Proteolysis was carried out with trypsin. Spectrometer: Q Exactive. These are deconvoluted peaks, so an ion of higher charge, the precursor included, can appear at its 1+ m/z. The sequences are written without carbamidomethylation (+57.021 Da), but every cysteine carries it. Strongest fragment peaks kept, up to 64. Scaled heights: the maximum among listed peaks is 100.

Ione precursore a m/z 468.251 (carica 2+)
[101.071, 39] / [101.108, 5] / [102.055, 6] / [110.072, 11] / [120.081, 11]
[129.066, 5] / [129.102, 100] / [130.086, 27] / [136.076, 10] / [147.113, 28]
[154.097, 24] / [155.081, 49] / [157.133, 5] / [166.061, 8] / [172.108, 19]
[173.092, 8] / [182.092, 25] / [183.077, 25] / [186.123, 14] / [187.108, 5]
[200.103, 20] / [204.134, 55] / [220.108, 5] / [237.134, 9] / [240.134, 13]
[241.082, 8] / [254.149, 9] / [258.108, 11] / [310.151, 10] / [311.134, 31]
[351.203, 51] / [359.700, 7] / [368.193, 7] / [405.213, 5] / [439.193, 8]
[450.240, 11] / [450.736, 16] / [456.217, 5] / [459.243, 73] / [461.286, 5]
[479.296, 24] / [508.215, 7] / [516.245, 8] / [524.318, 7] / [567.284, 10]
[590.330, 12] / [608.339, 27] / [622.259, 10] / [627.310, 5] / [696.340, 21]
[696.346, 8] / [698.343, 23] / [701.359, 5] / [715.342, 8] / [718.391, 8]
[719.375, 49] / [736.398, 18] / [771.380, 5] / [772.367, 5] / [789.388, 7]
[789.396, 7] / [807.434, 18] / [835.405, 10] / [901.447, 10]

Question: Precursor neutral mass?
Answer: A neutral mass of 934.487 Da follows from (m/z − 1.00728) × 2.

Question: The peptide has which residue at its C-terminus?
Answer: K, that is, lysine.

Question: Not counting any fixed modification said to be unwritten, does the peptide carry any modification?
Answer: No, none.

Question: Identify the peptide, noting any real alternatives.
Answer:
- QAQEKFGK [confident, 99%]

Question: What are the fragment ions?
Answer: a1 101.07, K immonium 101.11, E immonium 102.06, F immonium 120.08, y1-H2O 129.10, y1-NH3 130.09, y1 147.11, a2 172.11, b2-H2O 182.09, b2-NH3 183.08, y2-H2O 186.12, y2-NH3 187.11, b2 200.10, y2 204.13, int(QE) 258.11, b3-H2O 310.15, b3-NH3 311.13, y3 351.20, y6-H2O++ 359.70, int(EKF) 405.21, b4-H2O 439.19, precursor-H2O++ 459.24, y4-H2O 461.29, y4 479.30, b5-H2O 567.28, y5-H2O 590.33, y5 608.34, b6-NH3 715.34, y6-H2O 718.39, y6-NH3 719.38, y6 736.40, b7-H2O 771.38, b7-NH3 772.37, b7 789.39, y7 807.43

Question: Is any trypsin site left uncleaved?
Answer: After K5; 1 in total.

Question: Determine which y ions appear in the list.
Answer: y1, y2, y3, y4, y5, y6 and y7.

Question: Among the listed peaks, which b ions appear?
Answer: b2 and b7.

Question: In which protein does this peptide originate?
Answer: Lactotransferrin (LTF, P02788), residues 292 to 299.